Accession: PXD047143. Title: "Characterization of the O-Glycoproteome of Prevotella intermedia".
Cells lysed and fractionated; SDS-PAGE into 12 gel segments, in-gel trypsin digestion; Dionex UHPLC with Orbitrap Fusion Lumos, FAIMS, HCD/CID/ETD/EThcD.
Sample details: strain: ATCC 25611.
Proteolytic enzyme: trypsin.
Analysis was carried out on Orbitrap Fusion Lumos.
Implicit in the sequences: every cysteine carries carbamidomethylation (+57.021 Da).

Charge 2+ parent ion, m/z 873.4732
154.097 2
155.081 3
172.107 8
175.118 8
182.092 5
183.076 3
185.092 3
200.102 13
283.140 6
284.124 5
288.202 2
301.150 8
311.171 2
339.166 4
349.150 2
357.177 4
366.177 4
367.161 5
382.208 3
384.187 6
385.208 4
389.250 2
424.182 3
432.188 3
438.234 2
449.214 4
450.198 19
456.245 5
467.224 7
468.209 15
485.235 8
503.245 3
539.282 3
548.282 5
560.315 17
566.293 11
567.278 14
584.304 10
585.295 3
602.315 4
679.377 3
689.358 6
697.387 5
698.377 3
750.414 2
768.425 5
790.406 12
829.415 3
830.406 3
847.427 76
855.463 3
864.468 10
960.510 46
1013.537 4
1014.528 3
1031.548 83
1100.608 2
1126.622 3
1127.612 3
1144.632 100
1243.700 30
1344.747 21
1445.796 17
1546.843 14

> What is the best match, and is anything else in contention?
1. QATTTVIALGTEGNTIR | almost certain

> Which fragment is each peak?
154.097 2 unassigned
155.081 3 unassigned
172.107 8 a2+
175.118 8 y1+
182.092 5 b2-H2O+
183.076 3 b2-NH3+
185.092 3 unassigned
200.102 13 b2+
283.140 6 b3-H2O+
284.124 5 b3-NH3+
288.202 2 y2+
301.150 8 b3+
311.171 2 unassigned
339.166 4 unassigned
349.150 2 unassigned
357.177 4 unassigned
366.177 4 unassigned
367.161 5 unassigned
382.208 3 unassigned
384.187 6 b4-H2O+
385.208 4 unassigned
389.250 2 y3+
424.182 3 unassigned
432.188 3 unassigned
438.234 2 unassigned
449.214 4 unassigned
450.198 19 unassigned
456.245 5 unassigned
467.224 7 unassigned
468.209 15 unassigned
485.235 8 b5-H2O+
503.245 3 b5+
539.282 3 unassigned
548.282 5 unassigned
560.315 17 y5+
566.293 11 unassigned
567.278 14 unassigned
584.304 10 b6-H2O+
585.295 3 unassigned
602.315 4 b6+
679.377 3 unassigned
689.358 6 y6+
697.387 5 b7-H2O+
698.377 3 b7-NH3+
750.414 2 unassigned
768.425 5 b8-H2O+
790.406 12 y7+
829.415 3 y8-H2O+
830.406 3 y8-NH3+
847.427 76 y8+
855.463 3 unassigned
864.468 10 precursor-H2O++
960.510 46 y9+
1013.537 4 y10-H2O+
1014.528 3 y10-NH3+
1031.548 83 y10+
1100.608 2 unassigned
1126.622 3 y11-H2O+
1127.612 3 y11-NH3+
1144.632 100 y11+
1243.700 30 y12+
1344.747 21 y13+
1445.796 17 y14+
1546.843 14 y15+

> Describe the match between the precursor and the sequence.
By calculation the m/z is 873.4732, which means an error of 0.0 ppm.

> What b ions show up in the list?
b2, b3, b5 and b6.

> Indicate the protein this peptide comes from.
Multifunctional fusion protein (secD, A0A2G8I9Q0), residues 745 to 761 (shared; other genes: 1).

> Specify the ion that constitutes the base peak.
Peak m/z 1144.632 -> y11+: the last 11 residues (IALGTEGNTIR), charge 1+.